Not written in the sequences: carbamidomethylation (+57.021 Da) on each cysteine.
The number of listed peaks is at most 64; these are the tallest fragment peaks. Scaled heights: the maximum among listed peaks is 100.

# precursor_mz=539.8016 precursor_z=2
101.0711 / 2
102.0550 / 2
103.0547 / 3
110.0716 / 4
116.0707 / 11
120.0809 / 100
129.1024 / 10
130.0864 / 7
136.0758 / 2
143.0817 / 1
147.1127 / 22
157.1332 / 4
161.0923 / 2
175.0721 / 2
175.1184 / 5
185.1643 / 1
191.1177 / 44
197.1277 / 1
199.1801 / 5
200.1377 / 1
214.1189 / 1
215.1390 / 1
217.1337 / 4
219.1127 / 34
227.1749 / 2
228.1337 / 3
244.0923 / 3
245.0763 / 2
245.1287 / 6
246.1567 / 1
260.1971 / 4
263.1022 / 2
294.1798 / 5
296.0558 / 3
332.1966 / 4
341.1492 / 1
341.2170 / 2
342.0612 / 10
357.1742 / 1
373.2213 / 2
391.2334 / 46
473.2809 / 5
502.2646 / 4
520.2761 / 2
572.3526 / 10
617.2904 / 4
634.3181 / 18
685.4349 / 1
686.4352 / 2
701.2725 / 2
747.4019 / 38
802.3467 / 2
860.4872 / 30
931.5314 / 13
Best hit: FAILNEPFK
Estimated confidence: 0.80
Runners-up: FAIINEPFK, probability 0.20
Identified fragments, assuming the first:
101.0711 / 2 = unknown
102.0550 / 2 = imm. E
103.0547 / 3 = unknown
110.0716 / 4 = unknown
116.0707 / 11 = unknown
120.0809 / 100 = imm. F
129.1024 / 10 = y1-H2O
130.0864 / 7 = y1-NH3
136.0758 / 2 = unknown
143.0817 / 1 = unknown
147.1127 / 22 = y1
157.1332 / 4 = unknown
161.0923 / 2 = unknown
175.0721 / 2 = unknown
175.1184 / 5 = unknown
185.1643 / 1 = unknown
191.1177 / 44 = a2
197.1277 / 1 = unknown
199.1801 / 5 = internal IL-CO
200.1377 / 1 = internal LN-CO
214.1189 / 1 = unknown
215.1390 / 1 = unknown
217.1337 / 4 = internal PF-CO
219.1127 / 34 = b2
227.1749 / 2 = internal IL
228.1337 / 3 = internal LN
244.0923 / 3 = internal NE
245.0763 / 2 = unknown
245.1287 / 6 = internal PF
246.1567 / 1 = unknown
260.1971 / 4 = unknown
263.1022 / 2 = unknown
294.1798 / 5 = y2
296.0558 / 3 = unknown
332.1966 / 4 = b3
341.1492 / 1 = unknown
341.2170 / 2 = internal ILN
342.0612 / 10 = unknown
357.1742 / 1 = internal LNE
373.2213 / 2 = y3-H2O
391.2334 / 46 = y3
473.2809 / 5 = unknown
502.2646 / 4 = y4-H2O
520.2761 / 2 = y4
572.3526 / 10 = unknown
617.2904 / 4 = y5-NH3
634.3181 / 18 = y5
685.4349 / 1 = unknown
686.4352 / 2 = unknown
701.2725 / 2 = unknown
747.4019 / 38 = y6
802.3467 / 2 = unknown
860.4872 / 30 = y7
931.5314 / 13 = y8

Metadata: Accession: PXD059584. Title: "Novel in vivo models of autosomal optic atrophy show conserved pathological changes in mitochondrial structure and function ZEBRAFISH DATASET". The sample comes from Danio rerio. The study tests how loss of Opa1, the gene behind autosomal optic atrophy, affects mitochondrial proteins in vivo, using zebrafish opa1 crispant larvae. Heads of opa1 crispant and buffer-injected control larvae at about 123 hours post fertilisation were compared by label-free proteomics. Recorded for this sample: material: larval heads. Enzymatic digestion was performed using trypsin. Instrument: Q Exactive. Fragment peaks have been charge-reduced to 1+ wherever their charge could be determined.